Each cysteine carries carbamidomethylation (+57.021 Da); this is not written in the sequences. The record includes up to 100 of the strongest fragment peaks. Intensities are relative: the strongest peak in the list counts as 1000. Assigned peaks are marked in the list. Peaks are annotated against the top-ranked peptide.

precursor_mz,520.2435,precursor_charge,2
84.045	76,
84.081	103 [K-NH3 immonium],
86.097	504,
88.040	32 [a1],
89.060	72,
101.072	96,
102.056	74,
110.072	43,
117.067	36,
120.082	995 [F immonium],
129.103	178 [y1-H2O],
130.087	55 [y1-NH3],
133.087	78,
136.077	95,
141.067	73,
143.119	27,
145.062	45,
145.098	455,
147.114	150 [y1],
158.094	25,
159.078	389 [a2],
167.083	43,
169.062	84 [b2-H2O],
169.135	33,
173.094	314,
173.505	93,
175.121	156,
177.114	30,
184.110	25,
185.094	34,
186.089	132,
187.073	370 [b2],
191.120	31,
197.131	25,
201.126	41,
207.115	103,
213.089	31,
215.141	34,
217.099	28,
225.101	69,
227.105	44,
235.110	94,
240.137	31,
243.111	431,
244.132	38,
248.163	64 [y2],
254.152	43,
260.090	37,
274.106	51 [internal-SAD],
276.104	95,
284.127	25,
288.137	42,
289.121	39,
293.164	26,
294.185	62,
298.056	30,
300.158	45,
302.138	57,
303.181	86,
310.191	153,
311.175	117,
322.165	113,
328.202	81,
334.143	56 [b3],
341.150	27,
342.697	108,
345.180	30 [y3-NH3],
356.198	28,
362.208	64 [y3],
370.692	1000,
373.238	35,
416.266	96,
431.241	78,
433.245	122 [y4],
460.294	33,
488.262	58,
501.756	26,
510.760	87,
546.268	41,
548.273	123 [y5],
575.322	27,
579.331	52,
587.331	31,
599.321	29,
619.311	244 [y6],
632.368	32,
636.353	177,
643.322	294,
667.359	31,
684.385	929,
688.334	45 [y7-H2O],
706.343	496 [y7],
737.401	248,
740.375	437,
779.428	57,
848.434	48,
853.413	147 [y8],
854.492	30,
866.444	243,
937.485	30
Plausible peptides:
1. DAFSADANTK - confident
Mods: none | Bonds covered: 8 of 9 | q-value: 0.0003 | Observed mass: 1038.472 Da | Cleavage: one end was not made by the enzyme | Residues the ladder does not order: D1-A2

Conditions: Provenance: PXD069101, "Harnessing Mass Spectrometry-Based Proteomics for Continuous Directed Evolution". The sample was prepared from Saccharomyces cerevisiae. Proteolysis was carried out with trypsin. Fragmentation used: HCD.